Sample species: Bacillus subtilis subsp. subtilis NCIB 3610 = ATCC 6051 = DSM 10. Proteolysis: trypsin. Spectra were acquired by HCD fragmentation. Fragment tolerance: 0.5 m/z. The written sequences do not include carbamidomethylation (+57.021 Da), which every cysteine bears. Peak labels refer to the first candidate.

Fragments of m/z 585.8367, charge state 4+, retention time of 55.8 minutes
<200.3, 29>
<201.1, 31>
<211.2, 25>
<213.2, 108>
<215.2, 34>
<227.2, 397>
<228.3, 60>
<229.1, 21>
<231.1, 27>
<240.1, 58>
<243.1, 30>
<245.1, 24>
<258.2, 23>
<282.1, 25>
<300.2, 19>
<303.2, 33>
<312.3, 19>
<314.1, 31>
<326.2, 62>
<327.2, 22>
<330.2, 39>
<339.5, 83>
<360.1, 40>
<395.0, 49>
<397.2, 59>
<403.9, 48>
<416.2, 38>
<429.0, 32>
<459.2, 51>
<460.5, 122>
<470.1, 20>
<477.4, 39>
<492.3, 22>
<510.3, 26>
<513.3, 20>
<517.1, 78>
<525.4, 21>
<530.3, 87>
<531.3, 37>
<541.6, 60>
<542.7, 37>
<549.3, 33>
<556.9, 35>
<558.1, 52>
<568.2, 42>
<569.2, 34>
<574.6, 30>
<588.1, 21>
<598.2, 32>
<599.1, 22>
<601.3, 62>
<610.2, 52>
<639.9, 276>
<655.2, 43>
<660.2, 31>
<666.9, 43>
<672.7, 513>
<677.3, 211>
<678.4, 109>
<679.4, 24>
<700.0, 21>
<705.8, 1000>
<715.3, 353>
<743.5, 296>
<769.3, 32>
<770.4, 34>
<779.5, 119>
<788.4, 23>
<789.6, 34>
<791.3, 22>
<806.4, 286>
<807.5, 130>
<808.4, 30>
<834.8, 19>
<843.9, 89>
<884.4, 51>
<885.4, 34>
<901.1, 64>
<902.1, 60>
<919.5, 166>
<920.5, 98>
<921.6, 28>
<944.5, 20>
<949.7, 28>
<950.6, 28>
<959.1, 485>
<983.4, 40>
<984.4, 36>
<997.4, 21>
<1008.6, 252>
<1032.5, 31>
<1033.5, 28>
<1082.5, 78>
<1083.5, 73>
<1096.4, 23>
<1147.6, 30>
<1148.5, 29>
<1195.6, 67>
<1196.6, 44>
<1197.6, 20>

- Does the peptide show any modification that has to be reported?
  No, none to report.

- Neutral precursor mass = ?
  Taking the proton mass 1.00728 off the m/z and then multiplying by 4 gives 2339.318 Da.

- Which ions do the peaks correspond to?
  705.8 is y18+++ or y12-H2O++, 672.7 is y17+++, 227.2 is b2, 715.3 is y12++, 806.4 is y6, 677.3 is y5, 919.5 is y7, 807.5 is y6 isotope, 460.5 is y7++, 779.5 is y13++, 678.4 is y5 isotope, 213.2 is b4++, 920.5 is y7 isotope, 843.9 is y14++, 530.3 is y4, 339.5 is y5++, 326.2 is b3, 416.2 is y3, 531.3 is y4 isotope, 303.2 is y2, 1032.5 is y8, 1147.6 is y9, 788.4 is y6-H2O

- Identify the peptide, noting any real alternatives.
  1) ILVVDDEKPIADILEFNLRK - firm, 99%

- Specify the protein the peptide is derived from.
  Transcriptional regulatory protein WalR (walR, P37478), residues 5 to 24.

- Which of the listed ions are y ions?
  y2, y3, y4, y5, y6, y7, y8, y9, y12, y13, y14 and y17.